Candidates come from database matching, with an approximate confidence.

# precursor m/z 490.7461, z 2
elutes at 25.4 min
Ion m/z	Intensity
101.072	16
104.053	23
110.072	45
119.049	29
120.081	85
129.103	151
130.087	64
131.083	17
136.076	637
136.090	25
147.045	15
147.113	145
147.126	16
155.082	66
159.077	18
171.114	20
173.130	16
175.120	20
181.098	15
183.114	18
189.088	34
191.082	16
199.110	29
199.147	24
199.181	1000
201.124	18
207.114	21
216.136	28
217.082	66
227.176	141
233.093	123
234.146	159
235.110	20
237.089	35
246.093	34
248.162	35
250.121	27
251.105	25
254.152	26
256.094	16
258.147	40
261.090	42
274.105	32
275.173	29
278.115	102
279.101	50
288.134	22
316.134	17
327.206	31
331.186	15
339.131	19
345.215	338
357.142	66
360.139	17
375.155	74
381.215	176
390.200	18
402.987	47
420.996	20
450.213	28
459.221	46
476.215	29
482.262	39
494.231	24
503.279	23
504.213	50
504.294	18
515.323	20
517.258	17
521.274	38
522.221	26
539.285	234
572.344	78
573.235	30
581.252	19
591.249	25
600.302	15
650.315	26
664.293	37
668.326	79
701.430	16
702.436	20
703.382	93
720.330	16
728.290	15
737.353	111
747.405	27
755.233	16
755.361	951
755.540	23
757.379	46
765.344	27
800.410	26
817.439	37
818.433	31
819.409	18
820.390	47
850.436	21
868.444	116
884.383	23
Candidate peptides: {"YNMGGIPTK": "90%"}
PTMs: none | Formula: C43H69N11O13S | Calculated monoisotopic mass: 979.4797 Da | Observed mass: 979.478 Da | Specificity: one end was not made by the enzyme | Order not fixed by the main ion series: G5-I6
Ions assigned:
mz,ion
104.053,immonium M
129.103,y1-H2O
130.087,y1-NH3
136.076,immonium Y
147.113,y1
246.093,int MGG
248.162,y2
250.121,a2
261.090,b2-NH3
278.115,b2
327.206,y3-H2O
345.215,y3
360.139,int NMGG
515.323,y5
572.344,y6
703.382,y7
800.410,y8-NH3
817.439,y8

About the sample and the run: In terms of species, the sample is from Saccharomyces cerevisiae. Recorded for this sample: material: mitochondria; genotype: fmp40 deletion; method: Orbitrap Exploris 480, DDA positive mode. The peptides come from proteins digested with trypsin. Fragmentation method: HCD.